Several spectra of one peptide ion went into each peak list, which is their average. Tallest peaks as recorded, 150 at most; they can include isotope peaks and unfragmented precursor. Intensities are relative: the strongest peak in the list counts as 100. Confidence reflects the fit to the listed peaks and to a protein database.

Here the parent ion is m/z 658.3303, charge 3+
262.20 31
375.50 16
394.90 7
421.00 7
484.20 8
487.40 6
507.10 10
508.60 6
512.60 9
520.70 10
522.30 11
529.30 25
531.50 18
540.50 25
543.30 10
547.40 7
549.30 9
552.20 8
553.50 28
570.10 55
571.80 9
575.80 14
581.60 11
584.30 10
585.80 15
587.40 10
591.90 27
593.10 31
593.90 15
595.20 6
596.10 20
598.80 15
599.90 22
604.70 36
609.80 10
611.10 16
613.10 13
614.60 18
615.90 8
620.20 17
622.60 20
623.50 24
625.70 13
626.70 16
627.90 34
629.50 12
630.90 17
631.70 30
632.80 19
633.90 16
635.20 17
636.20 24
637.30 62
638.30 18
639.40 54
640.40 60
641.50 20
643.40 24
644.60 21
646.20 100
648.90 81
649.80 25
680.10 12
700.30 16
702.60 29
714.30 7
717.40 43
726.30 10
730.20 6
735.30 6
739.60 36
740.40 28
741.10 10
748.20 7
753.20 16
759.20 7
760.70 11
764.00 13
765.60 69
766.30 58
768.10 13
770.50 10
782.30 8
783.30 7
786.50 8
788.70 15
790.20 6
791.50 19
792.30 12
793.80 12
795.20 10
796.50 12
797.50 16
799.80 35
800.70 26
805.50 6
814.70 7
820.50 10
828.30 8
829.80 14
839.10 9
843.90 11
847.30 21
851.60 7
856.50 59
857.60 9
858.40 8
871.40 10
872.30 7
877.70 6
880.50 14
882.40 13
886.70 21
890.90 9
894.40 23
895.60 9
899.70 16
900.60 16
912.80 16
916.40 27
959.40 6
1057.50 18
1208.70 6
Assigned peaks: 262.20 is y2 +SR; 522.30 is y4 +FL; 637.30 is y5 +D; 765.60 is y6 +Q; 894.40 is y7 +E; 1057.50 is y8 +Y; 529.30 is y8^2+; 593.10 is y9^2+ +Q; 702.60 is y11^2+ +FA; 759.20 is y12^2+ +L; 570.10 is b5; 717.40 is b6 +F; 916.40 is b8 +AQ; 540.50 is b9^2+ +Y; 1208.70 is b10 +E; 604.70 is b10^2+; 726.30 is b12^2+ +QD; 799.80 is b13^2+ +F; 856.50 is b14^2+ +L; 638.30 is y5 iso1; 895.60 is y7 iso1
Ranked matches:
1. QLTNLFAQYEQDFLSR (0.99)
PTMs: none
Calculated mass: 1971.9690 Da
Backbone bonds with an ion: 11 of 15
Protein: Lysine-specific histone demethylase 1 (lsd1, Q9Y802)
Location: 275-290
Order not shown by the fragments: Q1-N4, S15-R16

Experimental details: This one is from Schizosaccharomyces pombe. Fragmentation was done with CID. Fragments were measured at unit resolution, so match them within 0.5 m/z.